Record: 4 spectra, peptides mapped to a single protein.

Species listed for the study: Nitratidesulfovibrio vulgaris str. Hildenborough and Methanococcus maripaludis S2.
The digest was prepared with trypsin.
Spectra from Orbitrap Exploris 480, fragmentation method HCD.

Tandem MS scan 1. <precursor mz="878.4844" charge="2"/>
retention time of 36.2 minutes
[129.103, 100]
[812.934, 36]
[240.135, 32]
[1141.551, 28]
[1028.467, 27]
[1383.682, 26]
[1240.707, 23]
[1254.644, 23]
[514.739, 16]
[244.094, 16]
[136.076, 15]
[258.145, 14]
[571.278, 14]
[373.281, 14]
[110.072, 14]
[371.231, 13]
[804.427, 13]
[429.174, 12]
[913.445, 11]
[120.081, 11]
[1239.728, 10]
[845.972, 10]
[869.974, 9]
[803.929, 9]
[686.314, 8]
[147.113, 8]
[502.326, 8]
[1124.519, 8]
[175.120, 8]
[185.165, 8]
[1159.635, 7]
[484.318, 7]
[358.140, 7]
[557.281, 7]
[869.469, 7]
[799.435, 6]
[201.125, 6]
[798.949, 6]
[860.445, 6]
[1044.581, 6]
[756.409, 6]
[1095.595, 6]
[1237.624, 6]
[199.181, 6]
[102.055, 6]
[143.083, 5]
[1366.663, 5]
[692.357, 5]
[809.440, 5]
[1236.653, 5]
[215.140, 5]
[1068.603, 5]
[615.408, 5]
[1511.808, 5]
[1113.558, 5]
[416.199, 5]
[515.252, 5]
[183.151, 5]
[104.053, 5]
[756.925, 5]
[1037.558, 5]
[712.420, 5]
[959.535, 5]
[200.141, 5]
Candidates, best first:
#1 NENAKENIDIIEKII	99%
What each peak is:
b14²⁺: 812.934
KE-H2O internal: 240.135
b10: 1141.551
b9: 1028.467
b12: 1383.682
b11: 1254.644
b9²⁺: 514.739
b2: 244.094
KE internal: 258.145
b10²⁺: 571.278
y3: 373.281
IEK internal: 371.231
b14-NH3²⁺: 804.427
b4: 429.174
b8: 913.445
precursor-NH3²⁺: 869.974
b14-H2O²⁺: 803.929
b6: 686.314
y4: 502.326
b10-NH3: 1124.519
y4-H2O: 484.318
b3: 358.140
precursor-H2O²⁺: 869.469
b11-NH3: 1237.624
E immonium: 102.055
b12-NH3: 1366.663
y5: 615.408
a10: 1113.558
AK internal: 200.141

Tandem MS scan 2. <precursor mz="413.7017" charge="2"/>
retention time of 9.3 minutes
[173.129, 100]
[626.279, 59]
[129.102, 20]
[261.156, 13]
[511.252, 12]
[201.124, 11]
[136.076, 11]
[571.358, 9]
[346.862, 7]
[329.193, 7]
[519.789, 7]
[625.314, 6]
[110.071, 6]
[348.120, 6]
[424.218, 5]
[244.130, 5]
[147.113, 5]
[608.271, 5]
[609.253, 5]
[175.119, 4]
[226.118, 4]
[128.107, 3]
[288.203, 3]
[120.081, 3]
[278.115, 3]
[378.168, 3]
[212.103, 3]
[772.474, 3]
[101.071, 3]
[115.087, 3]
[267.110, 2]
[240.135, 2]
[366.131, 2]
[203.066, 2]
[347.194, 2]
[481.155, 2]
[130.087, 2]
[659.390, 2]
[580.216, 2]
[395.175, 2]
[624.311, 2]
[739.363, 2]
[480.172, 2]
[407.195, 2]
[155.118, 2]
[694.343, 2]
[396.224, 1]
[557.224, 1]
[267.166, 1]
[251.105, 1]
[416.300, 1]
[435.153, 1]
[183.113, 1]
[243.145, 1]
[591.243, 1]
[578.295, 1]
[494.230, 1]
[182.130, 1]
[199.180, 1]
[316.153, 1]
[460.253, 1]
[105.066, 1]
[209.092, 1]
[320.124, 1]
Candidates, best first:
#1 SIDSYNK	99%
What each peak is:
a2: 173.129
y5: 626.279
y1-H2O: 129.102
y2: 261.156
y4: 511.252
b2: 201.124
Y immonium: 136.076
DSY-H2O internal: 348.120
y3: 424.218
y2-NH3: 244.130
y1: 147.113
y5-H2O: 608.271
y5-NH3: 609.253
YN internal: 278.115
DSY internal: 366.131
DS internal: 203.066
y1-NH3: 130.087
y6: 739.363
DSYN internal: 480.172
y3-NH3: 407.195
SY internal: 251.105
b2-H2O: 183.113
y2-H2O: 243.145
y4-NH3: 494.230
b3: 316.153

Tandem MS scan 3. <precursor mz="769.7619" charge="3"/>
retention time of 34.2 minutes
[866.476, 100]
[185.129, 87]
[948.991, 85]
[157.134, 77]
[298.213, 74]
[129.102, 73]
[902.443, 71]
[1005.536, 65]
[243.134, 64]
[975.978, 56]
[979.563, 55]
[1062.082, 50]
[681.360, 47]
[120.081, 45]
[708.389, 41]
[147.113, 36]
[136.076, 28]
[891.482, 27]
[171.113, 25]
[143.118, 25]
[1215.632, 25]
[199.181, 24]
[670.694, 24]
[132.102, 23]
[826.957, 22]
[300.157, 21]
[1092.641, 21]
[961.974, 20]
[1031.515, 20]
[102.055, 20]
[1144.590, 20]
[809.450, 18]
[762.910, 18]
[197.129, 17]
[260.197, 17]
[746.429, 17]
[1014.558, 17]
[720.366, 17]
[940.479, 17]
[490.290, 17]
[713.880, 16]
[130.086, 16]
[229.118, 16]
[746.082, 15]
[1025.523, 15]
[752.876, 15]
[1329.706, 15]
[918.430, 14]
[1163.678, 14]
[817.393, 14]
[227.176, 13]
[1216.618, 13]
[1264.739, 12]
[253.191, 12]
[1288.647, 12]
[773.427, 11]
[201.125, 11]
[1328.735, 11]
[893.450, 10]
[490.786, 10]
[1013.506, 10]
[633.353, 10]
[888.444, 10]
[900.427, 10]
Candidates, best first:
#1 ALLIDEKMETALLGKGNSYLK	99%
What each peak is:
y8: 866.476
b2: 185.129
y17²⁺: 948.991
a2: 157.134
b3: 298.213
y1-H2O: 129.102
y18²⁺: 1005.536
y9: 979.563
y19²⁺: 1062.082
y6: 681.360
y19³⁺: 708.389
y1: 147.113
Y immonium: 136.076
y16²⁺: 891.482
LG internal: 171.113
LG-CO internal: 143.118
b11: 1215.632
LL-CO internal: 199.181
y18³⁺: 670.694
y15²⁺: 826.957
y10: 1092.641
E immonium: 102.055
b10: 1144.590
y7: 809.450
y14²⁺: 762.910
y2: 260.197
y17-NH3²⁺: 940.479
y9²⁺: 490.290
y1-NH3: 130.086
ID internal: 229.118
y20³⁺: 746.082
y11: 1163.678
LL internal: 227.176
y12: 1264.739
ID-CO internal: 201.125

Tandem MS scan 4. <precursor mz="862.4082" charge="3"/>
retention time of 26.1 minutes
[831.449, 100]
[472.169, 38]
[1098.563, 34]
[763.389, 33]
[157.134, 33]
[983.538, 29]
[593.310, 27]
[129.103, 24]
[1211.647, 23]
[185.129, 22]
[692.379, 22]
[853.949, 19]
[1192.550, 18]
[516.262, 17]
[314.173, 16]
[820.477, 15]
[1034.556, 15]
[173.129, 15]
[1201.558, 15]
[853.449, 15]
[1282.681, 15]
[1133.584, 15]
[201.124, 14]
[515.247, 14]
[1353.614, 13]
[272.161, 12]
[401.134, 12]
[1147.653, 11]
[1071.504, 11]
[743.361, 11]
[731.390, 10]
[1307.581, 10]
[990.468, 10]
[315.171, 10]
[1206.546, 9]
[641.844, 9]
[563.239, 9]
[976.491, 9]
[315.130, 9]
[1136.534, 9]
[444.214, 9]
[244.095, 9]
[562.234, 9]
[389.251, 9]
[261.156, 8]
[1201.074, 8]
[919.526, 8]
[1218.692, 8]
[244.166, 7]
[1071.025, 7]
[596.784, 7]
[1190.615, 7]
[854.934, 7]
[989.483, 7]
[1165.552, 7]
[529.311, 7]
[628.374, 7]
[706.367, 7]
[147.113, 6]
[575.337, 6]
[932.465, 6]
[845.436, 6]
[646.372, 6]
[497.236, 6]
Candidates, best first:
#1 ALEMYDKSLNIDSENSEAWKNK	90%
What each peak is:
a2: 157.134
y1-H2O: 129.103
b2: 185.129
y10: 1192.550
b3: 314.173
y11: 1307.581
y5-NH3²⁺: 315.171
y8: 976.491
y19²⁺: 1136.534
y3: 389.251
y2: 261.156
y20²⁺: 1201.074
y18²⁺: 1071.025
y10²⁺: 596.784
y17²⁺: 989.483
b10: 1165.552
y1: 147.113
y4: 575.337
y5: 646.372

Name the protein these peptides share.
Uncharacterized protein (MMP0276, Q6M0J4, Methanococcus maripaludis).

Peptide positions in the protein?
ALEMYDKSLNIDSENSEAWKNK (112-133), SIDSYNK (180-186), ALLIDEKMETALLGKGNSYLK (187-207), NENAKENIDIIEKII (330-344).

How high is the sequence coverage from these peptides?
65/344 residues (19%).